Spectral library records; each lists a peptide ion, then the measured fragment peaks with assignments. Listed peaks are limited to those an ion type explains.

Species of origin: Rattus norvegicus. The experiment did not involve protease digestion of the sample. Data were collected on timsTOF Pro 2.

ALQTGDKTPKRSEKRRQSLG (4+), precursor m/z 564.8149
514.276; 445 <b14(3+)> / 595.992; 322 <y15(3+)> / 648.690; 282 <y17(3+)> / 729.074; 256 <y19(3+)> / 835.980; 219 <y14(2+)>
844.494; 1056 <y7> / 893.488; 109 <y15(2+)> / 894.468; 162 <b9-18> / 1084.092; 414 <y19-18(2+)> / 1424.821; 966 <y12-17>
1441.824; 367 <y12> / 1542.843; 319 <y13> / 1652.997; 232 <y14-18> / 1670.959; 1023 <y14> / 1843.035; 4583 <y16>
1926.029; 1677 <y17-18> / 1944.053; 9790 <y17> / 2054.093; 6328 <y18-18> / 2072.120; 10000 <y18> / 2185.201; 1036 <y19>
2256.230; 5879 <parent>
Confidence in the match: 99%

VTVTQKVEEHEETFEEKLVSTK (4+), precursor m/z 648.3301
335.187; 372 <y3> / 393.733; 123 <y7-18(2+)> / 434.254; 236 <y4> / 526.257; 410 <y13(3+)> / 547.341; 484 <y5>
596.284; 149 <b15(3+)> / 598.297; 380 <y20(4+)> / 643.828; 329 <parent-18(4+)> / 756.449; 250 <b7> / 804.476; 612 <y7>
820.398; 161 <b14-18(2+)> / 933.518; 331 <y8> / 1080.584; 350 <y9> / 1295.652; 1270 <parent(2+)> / 1439.710; 737 <y12>
1576.774; 353 <y13> / 1705.812; 668 <y14> / 1786.839; 619 <b15> / 1933.942; 826 <y16> / 2062.019; 901 <y17>
2190.071; 651 <y18> / 2273.090; 659 <y19-18> / 2373.163; 773 <y20-17> / 2390.191; 3323 <y20> / 2473.212; 564 <y21-18>
2491.238; 4922 <y21> / 2590.297; 10000 <parent>
Confidence in the match: 99%

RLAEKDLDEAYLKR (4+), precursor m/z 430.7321
303.210; 1448 <y2> / 313.233; 898 <a3> / 325.703; 1199 <y5(2+)> / 341.223; 1371 <b3> / 390.216; 995 <y6(2+)>
416.290; 8213 <y3> / 470.257; 4094 <b4> / 561.783; 1409 <y9(2+)> / 579.357; 5552 <y4> / 580.349; 1626 <b5-18>
598.346; 2310 <b5> / 650.389; 8652 <y5> / 713.376; 10000 <b6> / 761.431; 1597 <y6-18> / 762.421; 802 <y6-17>
779.424; 3845 <y6> / 782.439; 869 <y13(2+)> / 876.446; 1727 <y7-18> / 894.458; 1576 <y7> / 923.486; 3132 <b8-18>
1070.560; 2598 <b9>
Confidence in the match: 99%